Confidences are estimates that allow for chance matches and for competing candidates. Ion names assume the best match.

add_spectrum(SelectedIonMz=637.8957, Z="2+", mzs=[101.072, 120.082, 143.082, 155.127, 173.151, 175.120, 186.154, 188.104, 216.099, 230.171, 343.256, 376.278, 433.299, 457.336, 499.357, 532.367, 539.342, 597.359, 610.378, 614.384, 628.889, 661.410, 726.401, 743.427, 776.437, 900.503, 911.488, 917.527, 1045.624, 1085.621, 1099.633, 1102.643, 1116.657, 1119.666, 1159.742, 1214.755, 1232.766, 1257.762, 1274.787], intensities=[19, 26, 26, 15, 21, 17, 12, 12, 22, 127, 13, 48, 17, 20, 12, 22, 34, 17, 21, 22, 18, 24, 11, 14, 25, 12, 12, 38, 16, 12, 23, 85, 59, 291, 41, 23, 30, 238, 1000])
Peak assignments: 376.278 = y1 | 433.299 = y2 | 532.367 = y3 | 661.410 = y4 | 776.437 = y5 | 343.256 = b1 | 499.357 = b2 | 614.384 = b3 | 743.427 = b4 | 597.359 = b3-NH3 | 726.401 = b4-NH3 | 628.889 = parent-H2O 2+ | 1274.787 = parent | 230.171 = whole tag
Potential peptides:
1. [TMT6plex]-LRDEVGK[TMT6plex]: 85%
2. [TMT6plex]-IRDEVGK[TMT6plex]: 5%
These differ only by I and L, which have the same mass.
Mods: a TMT 6/10/11-plex tag on the N-terminus and a TMT 6/10/11-plex tag on K7
Formula: C50[13C]8H101N13[15N]2O16
Error: +0.7 ppm
Explained intensity: 55%
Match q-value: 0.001
Neutral mass: 1273.777 Da
Order taken from the database: none

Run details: In terms of species, the sample is from Cupriavidus necator H16. Peptides were generated by digestion with trypsin. Spectra from Q Exactive. Where isotope peaks gave a fragment's charge, it was converted to its singly charged m/z.